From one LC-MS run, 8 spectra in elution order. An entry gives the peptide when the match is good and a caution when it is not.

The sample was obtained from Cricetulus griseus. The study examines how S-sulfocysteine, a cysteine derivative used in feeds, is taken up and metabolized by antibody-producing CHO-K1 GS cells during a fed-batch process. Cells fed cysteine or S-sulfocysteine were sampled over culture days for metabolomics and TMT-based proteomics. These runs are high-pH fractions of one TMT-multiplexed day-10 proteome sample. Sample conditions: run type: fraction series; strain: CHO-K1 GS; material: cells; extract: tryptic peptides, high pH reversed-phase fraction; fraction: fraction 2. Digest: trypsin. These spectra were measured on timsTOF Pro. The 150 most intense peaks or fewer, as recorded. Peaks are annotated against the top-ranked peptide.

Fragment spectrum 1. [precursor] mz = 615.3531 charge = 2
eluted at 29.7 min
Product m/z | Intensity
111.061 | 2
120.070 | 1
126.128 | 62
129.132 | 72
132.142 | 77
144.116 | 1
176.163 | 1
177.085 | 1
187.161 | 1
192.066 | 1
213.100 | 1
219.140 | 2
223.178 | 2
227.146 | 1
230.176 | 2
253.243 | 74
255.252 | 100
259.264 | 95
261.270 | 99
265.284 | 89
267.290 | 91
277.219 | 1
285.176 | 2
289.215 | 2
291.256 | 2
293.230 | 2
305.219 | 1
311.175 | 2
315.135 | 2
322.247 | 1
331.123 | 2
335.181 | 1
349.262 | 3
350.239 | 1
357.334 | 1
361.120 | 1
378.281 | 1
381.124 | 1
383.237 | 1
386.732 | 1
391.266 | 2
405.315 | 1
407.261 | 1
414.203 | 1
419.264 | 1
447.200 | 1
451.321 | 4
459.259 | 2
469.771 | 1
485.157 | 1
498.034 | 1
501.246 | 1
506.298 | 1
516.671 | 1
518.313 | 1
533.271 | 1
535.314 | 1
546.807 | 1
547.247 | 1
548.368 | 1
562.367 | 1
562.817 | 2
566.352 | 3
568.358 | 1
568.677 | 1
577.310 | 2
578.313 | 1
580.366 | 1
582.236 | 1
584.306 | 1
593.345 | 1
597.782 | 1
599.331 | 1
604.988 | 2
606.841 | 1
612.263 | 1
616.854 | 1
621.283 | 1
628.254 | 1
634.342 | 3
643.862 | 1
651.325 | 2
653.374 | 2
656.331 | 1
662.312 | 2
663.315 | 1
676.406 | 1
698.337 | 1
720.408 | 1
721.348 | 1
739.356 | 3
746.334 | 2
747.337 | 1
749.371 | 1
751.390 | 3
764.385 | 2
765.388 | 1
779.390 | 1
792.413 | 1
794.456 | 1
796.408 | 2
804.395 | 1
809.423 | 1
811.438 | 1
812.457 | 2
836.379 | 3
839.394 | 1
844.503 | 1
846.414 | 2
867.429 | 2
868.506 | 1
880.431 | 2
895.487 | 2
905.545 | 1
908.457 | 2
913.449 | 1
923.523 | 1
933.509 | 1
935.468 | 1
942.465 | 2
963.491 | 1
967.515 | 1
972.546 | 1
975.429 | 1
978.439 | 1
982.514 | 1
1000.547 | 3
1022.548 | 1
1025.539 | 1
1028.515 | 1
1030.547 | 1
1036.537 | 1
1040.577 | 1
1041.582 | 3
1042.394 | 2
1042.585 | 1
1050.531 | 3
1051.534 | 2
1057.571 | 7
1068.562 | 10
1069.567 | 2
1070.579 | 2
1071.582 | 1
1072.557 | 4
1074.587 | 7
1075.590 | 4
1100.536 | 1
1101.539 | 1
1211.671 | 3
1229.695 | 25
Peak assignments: none made
Assignment: unidentified
Observed mass: 1228.692 Da

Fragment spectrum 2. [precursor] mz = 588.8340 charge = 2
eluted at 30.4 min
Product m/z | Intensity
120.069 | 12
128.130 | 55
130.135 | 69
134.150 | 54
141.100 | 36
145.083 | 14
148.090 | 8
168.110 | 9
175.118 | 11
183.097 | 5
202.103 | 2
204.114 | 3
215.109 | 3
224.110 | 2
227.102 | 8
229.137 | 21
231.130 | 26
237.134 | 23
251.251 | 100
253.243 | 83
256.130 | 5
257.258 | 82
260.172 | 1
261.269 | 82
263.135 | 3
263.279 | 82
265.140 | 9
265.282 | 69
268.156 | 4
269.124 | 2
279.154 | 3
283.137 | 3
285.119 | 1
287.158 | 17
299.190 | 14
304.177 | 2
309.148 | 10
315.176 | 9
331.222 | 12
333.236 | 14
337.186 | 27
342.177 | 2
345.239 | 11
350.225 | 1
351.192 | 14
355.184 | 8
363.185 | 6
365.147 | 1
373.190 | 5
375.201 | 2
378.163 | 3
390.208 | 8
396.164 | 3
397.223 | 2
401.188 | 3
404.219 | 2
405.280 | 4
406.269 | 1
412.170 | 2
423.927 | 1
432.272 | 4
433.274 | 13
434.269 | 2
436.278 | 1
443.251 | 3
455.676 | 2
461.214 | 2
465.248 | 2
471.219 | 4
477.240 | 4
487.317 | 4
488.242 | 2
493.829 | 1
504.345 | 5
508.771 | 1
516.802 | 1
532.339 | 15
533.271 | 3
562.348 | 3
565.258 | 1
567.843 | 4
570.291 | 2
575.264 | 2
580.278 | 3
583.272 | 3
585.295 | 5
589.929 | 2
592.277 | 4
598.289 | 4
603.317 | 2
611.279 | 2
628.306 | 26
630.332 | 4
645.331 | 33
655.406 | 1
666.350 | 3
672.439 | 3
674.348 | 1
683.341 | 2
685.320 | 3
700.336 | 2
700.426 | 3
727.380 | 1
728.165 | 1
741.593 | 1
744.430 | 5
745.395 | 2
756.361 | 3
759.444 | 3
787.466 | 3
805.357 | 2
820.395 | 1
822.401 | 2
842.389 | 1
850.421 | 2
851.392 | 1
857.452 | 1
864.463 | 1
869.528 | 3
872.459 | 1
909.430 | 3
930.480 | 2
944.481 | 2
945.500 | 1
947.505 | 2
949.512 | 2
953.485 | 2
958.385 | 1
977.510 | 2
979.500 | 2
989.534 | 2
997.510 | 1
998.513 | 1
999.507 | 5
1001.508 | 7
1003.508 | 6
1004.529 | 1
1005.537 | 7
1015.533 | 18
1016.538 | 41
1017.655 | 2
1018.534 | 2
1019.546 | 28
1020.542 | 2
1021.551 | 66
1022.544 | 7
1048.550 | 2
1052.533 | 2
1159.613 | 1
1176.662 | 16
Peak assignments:
* 128.130 = reporter
* 130.135 = reporter
* 134.150 = reporter
* 175.118 = y1+
* 390.208 = y3+
* 405.280 = a1+
* 433.274 = b1+
* 477.240 = y4+
* 504.345 = a2+
* 532.339 = b2+
* 628.306 = y6-NH3+
* 645.331 = y6+
* 700.426 = b4+
* 727.380 = y7-NH3+
* 787.466 = b5+
* 857.452 = b6-NH3+
* 1176.662 = precursor+
Assignment: [+304.2071]-QVPASSQR - toss-up, 55% / anything else - toss-up, 45%
Observed mass: 1175.653 Da

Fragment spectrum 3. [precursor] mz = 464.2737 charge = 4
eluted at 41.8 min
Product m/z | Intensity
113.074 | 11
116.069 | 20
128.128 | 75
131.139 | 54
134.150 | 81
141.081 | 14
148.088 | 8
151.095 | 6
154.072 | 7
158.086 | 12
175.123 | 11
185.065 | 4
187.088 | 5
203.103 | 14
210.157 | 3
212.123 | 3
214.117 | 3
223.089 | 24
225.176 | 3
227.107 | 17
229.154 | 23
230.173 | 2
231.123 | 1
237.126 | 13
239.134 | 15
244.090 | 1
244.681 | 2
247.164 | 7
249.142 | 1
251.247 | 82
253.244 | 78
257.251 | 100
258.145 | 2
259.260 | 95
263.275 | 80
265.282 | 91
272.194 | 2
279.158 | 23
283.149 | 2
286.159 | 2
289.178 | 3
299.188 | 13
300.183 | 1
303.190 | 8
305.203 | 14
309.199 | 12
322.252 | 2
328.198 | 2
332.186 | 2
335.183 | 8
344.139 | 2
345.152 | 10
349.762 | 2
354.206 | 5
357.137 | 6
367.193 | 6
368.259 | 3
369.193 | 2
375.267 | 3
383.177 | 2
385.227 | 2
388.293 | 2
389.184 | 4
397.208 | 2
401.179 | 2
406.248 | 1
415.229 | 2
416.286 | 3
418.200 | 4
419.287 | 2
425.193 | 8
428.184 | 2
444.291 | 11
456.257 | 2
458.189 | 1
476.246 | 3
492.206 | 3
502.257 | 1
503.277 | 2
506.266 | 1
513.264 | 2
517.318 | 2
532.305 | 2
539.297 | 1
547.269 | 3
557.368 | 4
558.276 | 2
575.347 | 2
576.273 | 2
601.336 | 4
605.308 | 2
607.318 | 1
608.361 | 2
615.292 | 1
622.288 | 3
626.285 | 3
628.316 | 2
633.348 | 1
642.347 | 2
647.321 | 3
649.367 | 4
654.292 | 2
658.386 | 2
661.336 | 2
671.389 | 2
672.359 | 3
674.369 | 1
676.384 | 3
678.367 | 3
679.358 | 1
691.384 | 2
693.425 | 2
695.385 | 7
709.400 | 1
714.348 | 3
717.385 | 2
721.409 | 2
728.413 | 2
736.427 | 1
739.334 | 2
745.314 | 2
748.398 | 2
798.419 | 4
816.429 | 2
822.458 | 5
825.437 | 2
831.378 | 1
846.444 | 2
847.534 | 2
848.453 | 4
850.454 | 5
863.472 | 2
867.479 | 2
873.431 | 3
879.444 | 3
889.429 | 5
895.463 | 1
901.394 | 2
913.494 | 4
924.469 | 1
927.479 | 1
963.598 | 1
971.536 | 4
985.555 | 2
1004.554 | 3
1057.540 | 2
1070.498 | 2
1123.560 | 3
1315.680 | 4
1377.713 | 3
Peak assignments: none made
Assignment: no confident match
Observed mass: 1853.066 Da

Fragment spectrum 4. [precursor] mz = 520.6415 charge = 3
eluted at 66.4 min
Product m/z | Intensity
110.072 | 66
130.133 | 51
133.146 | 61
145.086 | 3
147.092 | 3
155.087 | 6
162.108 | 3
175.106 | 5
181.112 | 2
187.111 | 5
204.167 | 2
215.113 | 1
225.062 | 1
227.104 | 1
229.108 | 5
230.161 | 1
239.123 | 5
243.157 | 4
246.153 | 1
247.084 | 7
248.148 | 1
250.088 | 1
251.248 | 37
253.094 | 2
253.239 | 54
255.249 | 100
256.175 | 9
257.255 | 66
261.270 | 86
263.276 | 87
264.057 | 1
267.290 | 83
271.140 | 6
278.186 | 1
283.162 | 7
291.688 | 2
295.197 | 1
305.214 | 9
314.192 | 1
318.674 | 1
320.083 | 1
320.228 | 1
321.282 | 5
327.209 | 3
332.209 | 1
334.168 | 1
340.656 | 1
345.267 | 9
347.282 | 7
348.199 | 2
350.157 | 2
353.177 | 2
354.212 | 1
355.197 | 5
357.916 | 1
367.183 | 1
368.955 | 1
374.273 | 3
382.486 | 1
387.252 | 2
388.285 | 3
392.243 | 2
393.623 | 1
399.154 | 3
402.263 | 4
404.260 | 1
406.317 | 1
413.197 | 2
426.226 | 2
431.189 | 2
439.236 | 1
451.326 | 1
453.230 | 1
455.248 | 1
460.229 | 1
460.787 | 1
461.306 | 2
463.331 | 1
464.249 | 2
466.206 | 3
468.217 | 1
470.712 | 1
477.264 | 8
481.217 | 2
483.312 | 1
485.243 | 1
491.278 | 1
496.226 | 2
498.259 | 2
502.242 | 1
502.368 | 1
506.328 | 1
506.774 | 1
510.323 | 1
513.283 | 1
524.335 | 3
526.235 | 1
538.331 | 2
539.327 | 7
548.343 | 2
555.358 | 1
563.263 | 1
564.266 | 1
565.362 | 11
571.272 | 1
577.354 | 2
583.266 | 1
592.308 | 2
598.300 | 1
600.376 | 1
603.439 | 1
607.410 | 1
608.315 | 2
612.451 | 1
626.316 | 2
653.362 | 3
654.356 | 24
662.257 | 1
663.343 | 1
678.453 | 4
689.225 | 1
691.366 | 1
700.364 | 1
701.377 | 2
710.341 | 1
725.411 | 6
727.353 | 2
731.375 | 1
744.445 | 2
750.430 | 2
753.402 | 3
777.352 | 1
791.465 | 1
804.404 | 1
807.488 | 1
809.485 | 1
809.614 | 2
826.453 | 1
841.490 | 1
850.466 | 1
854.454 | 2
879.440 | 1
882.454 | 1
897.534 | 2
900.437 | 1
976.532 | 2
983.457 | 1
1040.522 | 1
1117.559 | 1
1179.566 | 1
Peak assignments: none made
Assignment: no confident match
Observed mass: 1558.903 Da

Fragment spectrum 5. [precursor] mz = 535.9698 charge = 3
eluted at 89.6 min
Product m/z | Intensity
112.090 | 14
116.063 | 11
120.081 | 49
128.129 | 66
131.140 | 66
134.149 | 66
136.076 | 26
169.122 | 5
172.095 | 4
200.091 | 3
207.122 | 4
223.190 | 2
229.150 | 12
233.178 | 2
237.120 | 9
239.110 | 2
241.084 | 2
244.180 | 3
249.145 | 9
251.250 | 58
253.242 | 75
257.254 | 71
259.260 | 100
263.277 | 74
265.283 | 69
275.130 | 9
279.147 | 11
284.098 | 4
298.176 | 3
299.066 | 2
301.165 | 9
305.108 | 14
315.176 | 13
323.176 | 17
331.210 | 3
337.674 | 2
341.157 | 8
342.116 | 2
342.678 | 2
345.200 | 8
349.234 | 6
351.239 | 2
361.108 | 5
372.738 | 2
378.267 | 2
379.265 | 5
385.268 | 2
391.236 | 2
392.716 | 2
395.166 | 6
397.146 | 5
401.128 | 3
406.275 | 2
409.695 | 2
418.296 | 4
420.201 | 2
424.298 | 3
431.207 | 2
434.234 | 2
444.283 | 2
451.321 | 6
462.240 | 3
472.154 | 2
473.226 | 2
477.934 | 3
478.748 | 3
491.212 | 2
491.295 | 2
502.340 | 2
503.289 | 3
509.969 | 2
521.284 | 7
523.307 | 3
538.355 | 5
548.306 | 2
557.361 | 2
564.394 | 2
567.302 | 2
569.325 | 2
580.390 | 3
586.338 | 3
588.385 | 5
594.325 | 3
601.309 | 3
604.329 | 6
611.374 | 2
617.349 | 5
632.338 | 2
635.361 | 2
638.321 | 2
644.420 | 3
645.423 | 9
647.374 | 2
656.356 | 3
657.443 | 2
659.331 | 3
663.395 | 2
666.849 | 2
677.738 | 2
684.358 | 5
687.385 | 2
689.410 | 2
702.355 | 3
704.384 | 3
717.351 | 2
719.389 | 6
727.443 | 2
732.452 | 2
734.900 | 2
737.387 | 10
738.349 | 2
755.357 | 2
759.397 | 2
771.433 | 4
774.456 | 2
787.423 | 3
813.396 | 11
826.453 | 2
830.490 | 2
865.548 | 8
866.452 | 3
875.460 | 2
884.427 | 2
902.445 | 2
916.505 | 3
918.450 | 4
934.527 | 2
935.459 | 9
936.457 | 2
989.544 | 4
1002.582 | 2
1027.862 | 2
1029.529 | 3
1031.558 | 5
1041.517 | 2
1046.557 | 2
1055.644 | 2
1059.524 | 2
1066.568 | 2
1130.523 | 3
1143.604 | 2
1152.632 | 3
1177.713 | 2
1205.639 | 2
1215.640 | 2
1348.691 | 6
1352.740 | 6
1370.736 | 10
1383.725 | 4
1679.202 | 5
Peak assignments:
* 128.129 = reporter
* 131.140 = reporter
* 134.149 = reporter
* 136.076 = immonium Y
* 378.267 = a1+
* 451.321 = y1+
* 503.289 = b2-H2O+
* 521.284 = b2+
* 538.355 = y2+
* 656.356 = a3+
* 684.358 = b3+
* 813.396 = b4+
* 884.427 = b5+
Assignment: [+304.2071]-TDYEALASK[+304.2071] - toss-up, 45% / anything else - toss-up, 55%
Observed mass: 1604.888 Da

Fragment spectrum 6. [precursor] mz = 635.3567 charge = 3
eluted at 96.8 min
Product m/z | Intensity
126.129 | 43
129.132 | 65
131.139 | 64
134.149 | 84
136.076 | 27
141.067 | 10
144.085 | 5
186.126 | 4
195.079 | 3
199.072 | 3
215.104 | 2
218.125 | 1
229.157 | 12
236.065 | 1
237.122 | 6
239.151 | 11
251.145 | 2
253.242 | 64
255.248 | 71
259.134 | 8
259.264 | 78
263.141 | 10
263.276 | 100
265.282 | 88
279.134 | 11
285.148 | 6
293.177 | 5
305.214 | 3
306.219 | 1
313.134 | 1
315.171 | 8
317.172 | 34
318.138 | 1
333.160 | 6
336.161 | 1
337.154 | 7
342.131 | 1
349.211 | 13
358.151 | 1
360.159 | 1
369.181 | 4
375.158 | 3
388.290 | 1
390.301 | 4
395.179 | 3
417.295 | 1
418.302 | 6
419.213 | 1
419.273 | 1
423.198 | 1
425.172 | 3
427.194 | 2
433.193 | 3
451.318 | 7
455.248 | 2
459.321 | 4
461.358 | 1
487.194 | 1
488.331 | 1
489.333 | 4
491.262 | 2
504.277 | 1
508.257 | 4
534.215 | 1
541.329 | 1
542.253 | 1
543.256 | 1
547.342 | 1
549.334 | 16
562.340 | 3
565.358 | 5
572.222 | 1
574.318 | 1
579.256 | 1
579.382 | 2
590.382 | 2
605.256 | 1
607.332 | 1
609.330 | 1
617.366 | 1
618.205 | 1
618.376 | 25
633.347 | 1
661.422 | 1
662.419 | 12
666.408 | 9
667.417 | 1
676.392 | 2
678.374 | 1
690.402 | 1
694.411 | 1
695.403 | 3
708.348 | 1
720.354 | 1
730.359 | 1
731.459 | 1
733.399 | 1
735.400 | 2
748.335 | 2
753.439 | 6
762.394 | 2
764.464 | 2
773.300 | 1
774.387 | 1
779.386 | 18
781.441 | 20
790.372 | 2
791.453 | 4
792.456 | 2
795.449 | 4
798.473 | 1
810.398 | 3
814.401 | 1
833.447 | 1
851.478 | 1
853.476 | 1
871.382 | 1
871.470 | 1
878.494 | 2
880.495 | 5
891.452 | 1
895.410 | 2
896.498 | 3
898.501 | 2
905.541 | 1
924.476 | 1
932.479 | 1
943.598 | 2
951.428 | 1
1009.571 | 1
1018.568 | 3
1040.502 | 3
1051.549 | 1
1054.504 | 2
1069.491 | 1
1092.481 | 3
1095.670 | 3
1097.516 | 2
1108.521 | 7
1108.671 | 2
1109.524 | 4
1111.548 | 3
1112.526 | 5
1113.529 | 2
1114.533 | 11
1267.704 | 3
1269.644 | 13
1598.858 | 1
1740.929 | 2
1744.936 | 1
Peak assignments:
* 126.129 = reporter
* 129.132 = reporter
* 131.139 = reporter
* 134.149 = reporter
* 136.076 = immonium Y
* 305.214 = intact tag
* 306.219 = intact tag isotope
* 451.318 = y1+
* 489.333 = b2+
* 579.382 = y2+
* 590.382 = a3+
* 618.376 = b3+
* 666.408 = y3+
* 667.417 = y3+ isotope
* 753.439 = a4+
* 781.441 = b4+
* 795.449 = y4+
* 878.494 = y5-H2O+
* 896.498 = y5+
Assignment: [+304.2071]-ALEYVQTESQK[+304.2071] - very likely, 90%
Bonds covered: 8 of 10 | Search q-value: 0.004 | Observed mass: 1903.048 Da | Stretches of unproven order: A1-L2, V5-Q6
Likely interfering peptide: [+304.2071]-ADAAEFWR/2 at m/z 635.33, with b4+ 633.347, y5+ 708.348, b5+ 762.394, y6+ 779.386

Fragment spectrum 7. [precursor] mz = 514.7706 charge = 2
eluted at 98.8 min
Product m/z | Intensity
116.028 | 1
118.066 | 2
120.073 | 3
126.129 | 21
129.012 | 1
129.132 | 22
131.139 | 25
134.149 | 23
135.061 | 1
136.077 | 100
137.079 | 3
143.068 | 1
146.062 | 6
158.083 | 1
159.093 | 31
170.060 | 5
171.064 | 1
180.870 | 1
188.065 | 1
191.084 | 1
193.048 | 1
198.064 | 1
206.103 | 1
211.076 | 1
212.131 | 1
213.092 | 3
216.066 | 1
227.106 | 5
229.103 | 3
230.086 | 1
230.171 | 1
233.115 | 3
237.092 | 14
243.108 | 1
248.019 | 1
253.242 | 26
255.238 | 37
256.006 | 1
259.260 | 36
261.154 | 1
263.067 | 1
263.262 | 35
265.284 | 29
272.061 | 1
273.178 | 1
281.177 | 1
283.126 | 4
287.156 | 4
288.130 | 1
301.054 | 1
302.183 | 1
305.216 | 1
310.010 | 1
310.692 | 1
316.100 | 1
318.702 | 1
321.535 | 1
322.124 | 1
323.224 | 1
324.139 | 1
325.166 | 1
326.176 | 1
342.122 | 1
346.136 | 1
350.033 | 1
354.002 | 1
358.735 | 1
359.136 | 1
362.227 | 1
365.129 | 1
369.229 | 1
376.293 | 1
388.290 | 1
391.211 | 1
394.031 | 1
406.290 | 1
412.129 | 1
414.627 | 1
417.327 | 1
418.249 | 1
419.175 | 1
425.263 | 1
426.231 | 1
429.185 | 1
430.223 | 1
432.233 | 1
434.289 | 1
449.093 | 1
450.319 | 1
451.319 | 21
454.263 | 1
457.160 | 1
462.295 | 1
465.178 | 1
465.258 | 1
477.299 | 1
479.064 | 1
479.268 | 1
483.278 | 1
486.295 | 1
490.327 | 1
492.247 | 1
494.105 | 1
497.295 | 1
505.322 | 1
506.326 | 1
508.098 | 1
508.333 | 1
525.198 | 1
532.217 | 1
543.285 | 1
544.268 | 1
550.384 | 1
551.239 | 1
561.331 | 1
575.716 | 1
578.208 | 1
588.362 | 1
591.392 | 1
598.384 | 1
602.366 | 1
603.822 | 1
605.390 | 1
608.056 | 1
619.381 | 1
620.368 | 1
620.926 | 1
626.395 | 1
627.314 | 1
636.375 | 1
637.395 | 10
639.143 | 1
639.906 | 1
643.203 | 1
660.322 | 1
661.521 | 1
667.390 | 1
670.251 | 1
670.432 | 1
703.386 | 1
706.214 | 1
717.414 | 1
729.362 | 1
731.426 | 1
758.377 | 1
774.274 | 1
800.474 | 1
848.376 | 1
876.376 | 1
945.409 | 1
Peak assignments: none made
Assignment: no peptide assigned
Observed mass: 1027.527 Da

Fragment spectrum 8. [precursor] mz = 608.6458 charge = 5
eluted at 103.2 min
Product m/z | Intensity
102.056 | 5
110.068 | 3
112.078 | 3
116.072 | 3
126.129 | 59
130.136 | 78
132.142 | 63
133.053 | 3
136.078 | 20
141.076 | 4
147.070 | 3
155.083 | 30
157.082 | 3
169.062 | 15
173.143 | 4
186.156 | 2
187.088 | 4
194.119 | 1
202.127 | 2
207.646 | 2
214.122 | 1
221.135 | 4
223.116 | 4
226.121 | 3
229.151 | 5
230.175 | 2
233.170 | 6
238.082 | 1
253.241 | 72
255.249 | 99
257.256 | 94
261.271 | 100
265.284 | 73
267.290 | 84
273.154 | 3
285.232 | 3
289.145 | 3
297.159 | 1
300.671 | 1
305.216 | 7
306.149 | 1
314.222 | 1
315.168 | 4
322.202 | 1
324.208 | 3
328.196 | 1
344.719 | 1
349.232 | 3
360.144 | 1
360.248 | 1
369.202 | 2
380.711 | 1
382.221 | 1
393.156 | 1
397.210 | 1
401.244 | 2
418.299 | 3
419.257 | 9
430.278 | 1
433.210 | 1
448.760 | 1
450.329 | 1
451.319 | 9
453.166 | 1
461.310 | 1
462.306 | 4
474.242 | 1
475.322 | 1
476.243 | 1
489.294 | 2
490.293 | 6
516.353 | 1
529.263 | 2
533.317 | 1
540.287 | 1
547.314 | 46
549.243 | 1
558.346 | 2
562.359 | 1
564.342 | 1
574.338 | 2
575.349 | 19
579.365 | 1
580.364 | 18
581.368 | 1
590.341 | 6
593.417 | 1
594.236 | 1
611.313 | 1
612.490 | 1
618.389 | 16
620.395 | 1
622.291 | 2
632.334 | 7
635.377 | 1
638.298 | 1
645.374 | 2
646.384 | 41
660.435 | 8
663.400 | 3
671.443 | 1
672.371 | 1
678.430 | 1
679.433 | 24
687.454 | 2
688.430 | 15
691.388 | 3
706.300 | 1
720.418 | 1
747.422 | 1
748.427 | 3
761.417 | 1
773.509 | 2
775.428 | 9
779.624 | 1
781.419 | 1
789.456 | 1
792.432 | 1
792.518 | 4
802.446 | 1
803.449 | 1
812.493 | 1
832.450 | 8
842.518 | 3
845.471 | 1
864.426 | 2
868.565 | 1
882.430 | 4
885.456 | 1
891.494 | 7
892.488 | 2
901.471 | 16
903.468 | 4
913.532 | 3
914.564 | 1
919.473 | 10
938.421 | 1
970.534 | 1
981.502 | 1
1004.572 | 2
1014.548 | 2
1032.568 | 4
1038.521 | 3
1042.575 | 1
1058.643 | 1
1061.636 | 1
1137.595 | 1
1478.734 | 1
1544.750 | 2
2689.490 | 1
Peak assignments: none made
Assignment: no reliable match
Observed mass: 3038.193 Da
Seems to contain ions of: [+304.2071]-NAGVEGSLIVEK[+304.2071]/3 at m/z 608.70, with y1+ 451.319, b2+ 490.293, b3+ 547.314, y2+ 580.364, b4+ 646.384, y3+ 679.433, b5+ 775.428, y4+ 792.518, b6+ 832.450, b8+ 1032.568